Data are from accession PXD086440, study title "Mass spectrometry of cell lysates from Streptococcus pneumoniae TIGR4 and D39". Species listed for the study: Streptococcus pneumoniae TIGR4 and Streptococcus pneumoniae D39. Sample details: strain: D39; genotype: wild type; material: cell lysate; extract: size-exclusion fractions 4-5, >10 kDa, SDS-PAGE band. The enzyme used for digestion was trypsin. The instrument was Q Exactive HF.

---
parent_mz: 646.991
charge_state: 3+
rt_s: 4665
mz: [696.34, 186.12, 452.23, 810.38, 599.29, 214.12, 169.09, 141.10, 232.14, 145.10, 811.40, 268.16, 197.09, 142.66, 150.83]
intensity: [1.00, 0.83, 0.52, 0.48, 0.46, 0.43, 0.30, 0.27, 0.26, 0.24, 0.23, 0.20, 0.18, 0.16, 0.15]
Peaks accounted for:
y2 +GR	232.14
y4 +GY	452.23
y5 +F	599.29
y6 +P	696.34
y7 +N	810.38
b2 +NV	214.12
b2-NH3	197.09
a2	186.12
Candidate sequences: {"NVATILTAETDNPFGYGR": "90%"}
Elemental formula: C85H131N23O29 | Matched intensity: 73% | Neutral mass: 1937.951 Da | Order not fixed by the main ion series: N1-V2, A3-D11, G15-Y16, G17-R18